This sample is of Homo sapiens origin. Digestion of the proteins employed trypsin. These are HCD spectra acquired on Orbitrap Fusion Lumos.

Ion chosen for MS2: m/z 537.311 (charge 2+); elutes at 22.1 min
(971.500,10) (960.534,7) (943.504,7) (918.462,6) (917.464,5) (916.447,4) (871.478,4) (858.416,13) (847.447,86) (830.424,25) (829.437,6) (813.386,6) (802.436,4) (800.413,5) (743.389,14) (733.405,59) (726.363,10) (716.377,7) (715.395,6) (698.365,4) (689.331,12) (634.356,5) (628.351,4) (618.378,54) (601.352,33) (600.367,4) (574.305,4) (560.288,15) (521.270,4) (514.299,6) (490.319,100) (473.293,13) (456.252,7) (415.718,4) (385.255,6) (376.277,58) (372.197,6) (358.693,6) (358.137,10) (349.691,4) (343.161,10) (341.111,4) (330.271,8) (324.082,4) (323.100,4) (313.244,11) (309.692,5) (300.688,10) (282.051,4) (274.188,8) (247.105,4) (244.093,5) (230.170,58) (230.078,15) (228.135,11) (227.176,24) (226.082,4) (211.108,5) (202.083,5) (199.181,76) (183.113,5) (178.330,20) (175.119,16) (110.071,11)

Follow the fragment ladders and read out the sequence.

The precursor ion at m/z 537.311 carries charge 2+, so its neutral mass is 1072.607 Da.

y series (read from the C-terminus; start 19.018, water plus a proton):
y1 376.277: +357.259 = K(+229.16)
y2 490.319: +114.042 = N
y3 618.378: +128.059 = Q
y4 733.405: +115.027 = D
y5 847.447: +114.042 = N
y6 960.534: +113.087 = L/I
From the end of the y ladder to the whole peptide (MH+): 113.08 = L/I

Peptide match ILNDQNK[TMT6plex]; calc. mass 1072.608 Da. The steps do not tell L from I, so the letters chosen there are not shown by the ladders.

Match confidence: almost certain, 99%
Peaks accounted for:
a(2) 199.181
int(ND-28) 202.083
b(2) 227.176
int(LN) 228.135
int(ND) 230.078
intact tag 230.170
int(DQ) 244.093
int(LND) 343.161
int(NDQ) 358.137
y(4)-17^2 358.693
y(1) 376.277
y(5)-17^2 415.718
y(2)-17 473.293
y(2) 490.319
y(3)-18 600.367
y(3)-17 601.352
y(3) 618.378
y(4)-18 715.395
y(4)-17 716.377
y(4) 733.405
y(5)-18 829.437
y(5)-17 830.424
y(5) 847.447
y(6)-17 943.504
y(6) 960.534